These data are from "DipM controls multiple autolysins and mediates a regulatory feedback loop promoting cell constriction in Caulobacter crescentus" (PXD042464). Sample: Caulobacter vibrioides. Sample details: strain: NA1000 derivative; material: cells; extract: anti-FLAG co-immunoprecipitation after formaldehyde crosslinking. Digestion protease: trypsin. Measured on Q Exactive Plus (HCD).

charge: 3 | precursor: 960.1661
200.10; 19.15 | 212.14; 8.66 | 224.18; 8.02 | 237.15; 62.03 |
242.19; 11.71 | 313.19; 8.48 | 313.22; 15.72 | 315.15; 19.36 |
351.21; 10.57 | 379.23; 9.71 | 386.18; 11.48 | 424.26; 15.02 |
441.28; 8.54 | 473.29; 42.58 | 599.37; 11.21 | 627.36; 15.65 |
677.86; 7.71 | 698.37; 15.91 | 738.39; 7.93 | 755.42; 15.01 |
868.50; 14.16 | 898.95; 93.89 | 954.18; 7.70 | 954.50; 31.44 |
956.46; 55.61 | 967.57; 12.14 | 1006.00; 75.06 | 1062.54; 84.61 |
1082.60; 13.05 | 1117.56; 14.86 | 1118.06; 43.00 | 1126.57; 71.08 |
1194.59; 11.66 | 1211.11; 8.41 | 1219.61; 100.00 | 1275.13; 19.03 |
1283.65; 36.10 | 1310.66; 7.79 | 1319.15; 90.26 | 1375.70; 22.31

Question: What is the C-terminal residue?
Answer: The residue is arginine (R).

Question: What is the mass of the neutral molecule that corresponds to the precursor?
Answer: 2877.476 Da; that is (m/z − 1.00728) times 3.

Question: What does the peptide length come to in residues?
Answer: It has 25 residues.

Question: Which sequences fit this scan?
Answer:
- KIAQWQLVDSNAEALSFFELDAARR - 0.99

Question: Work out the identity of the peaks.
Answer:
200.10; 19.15 int. AQ | 212.14; 8.66 b4-H2O^2+ | 224.18; 8.02 b2-H2O | 237.15; 62.03 y4^2+ |
242.19; 11.71 b2 | 313.19; 8.48 int. IAQ | 313.22; 15.72 b3 | 315.15; 19.36 int. QW |
351.21; 10.57 y6^2+ | 379.23; 9.71 unassigned | 386.18; 11.48 int. AQW | 424.26; 15.02 b4-NH3 |
441.28; 8.54 b4 | 473.29; 42.58 y4 | 599.37; 11.21 a5 | 627.36; 15.65 b5 |
677.86; 7.71 b12^2+ | 698.37; 15.91 y12^2+ | 738.39; 7.93 b6-NH3 | 755.42; 15.01 b6 |
868.50; 14.16 b7 | 898.95; 93.89 y16^2+ | 954.18; 7.70 unassigned | 954.50; 31.44 p-NH3^3+ |
956.46; 55.61 y17^2+ | 967.57; 12.14 b8 | 1006.00; 75.06 y18^2+ | 1062.54; 84.61 y19^2+ |
1082.60; 13.05 b9 | 1117.56; 14.86 y20-H2O^2+ | 1118.06; 43.00 y20-NH3^2+ | 1126.57; 71.08 y20^2+ |
1194.59; 11.66 y10-NH3 | 1211.11; 8.41 unassigned | 1219.61; 100.00 y21^2+ | 1275.13; 19.03 y22-NH3^2+ |
1283.65; 36.10 y22^2+ | 1310.66; 7.79 unassigned | 1319.15; 90.26 y23^2+ | 1375.70; 22.31 y24^2+

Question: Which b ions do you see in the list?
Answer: b2, b3, b4, b5, b6, b7, b8, b9 and b12.

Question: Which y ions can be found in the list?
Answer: y4, y6, y12, y16, y17, y18, y19, y20, y21, y22, y23 and y24.

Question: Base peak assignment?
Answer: At m/z 1219.61 the ion is y21^2+, which denotes the last 21 residues (WQLVDSNAEALSFFELDAARR), charge 2+.